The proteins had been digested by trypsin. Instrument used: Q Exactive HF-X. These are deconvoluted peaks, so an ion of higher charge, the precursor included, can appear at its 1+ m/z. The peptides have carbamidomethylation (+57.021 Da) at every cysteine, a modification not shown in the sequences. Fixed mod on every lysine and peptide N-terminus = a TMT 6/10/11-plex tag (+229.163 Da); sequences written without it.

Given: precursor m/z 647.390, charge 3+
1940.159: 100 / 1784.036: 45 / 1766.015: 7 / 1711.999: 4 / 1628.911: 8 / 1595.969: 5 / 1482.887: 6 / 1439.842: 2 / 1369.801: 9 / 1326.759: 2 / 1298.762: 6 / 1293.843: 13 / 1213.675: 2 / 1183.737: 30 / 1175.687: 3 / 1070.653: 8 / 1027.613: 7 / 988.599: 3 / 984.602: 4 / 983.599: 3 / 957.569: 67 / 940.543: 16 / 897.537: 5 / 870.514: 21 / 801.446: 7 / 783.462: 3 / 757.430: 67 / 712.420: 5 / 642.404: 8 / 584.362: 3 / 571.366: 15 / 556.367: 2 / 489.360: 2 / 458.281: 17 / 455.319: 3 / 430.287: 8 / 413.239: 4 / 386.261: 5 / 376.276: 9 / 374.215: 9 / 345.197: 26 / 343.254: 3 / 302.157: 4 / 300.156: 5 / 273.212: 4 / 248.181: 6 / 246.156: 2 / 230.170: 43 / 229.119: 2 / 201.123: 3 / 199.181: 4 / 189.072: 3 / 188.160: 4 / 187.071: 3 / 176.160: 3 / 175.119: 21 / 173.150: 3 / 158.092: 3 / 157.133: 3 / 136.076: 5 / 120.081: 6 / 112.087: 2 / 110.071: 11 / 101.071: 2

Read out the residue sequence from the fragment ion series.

With m/z 647.390 and charge 3+, the precursor has a neutral mass of 1939.148 Da.

The y series goes from the C-terminus, and its starting value is water plus a proton (19.018):
y1 175.119: +156.101 = R
y2 246.156: +71.037 = A
y3 374.215: +128.059 = Q
y? 957.569: +583.354 = an unresolved gap
y? 1070.653: +113.084 = L/I
y? 1183.737: +113.084 = L/I
y? 1298.762: +115.025 = D
y? 1369.801: +71.039 = A
y? 1482.887: +113.086 = L/I
y? 1595.969: +113.082 = L/I
Mass difference, last y ion to MH+: 344.19 = D with the terminal +229.16

For the b series, read from the N-terminus and start from a proton (1.007):
b1 345.197: +344.190 = D with the terminal +229.16
b2 458.281: +113.084 = L/I
b3 571.366: +113.085 = L/I
b4 642.404: +71.038 = A
b5 757.430: +115.026 = D
b6 870.514: +113.084 = L/I
b7 983.599: +113.085 = L/I

Result: DLLADLL[gap 583.354]QAR, incomplete where a mass is shown. I and L are not distinguished.

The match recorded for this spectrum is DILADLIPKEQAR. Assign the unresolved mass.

PK(tmt)E weighs 583.353, for the gap of 583.354.
Whole peptide: calculated 1939.151 Da, measured 1939.148.

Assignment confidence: confident
Ions assigned: imm. Q = 101.071; imm. R-NH3 = 112.087; y1-NH3+ = 158.092; y1+ = 175.119; internal-AD = 187.071; internal-DL-CO = 201.123; internal-DL = 229.119; tag ion = 230.170; y2+ = 246.156; internal-LAD = 300.156; b1+ = 345.197; y3+ = 374.215; internal-ILAD = 413.239; a2+ = 430.287; internal-PK = 455.319; b2+ = 458.281; b3+ = 571.366; internal-PKE = 584.362; b4+ = 642.404; internal-PKEQ = 712.420; b5+ = 757.430; internal-PKEQA = 783.462; b6+ = 870.514; y6-NH3+ = 940.543; y6+ = 957.569; b7+ = 983.599; y7+ = 1070.653; y8+ = 1183.737; y9+ = 1298.762; y10+ = 1369.801; y11+ = 1482.887; y12+ = 1595.969; precursor+ = 1940.159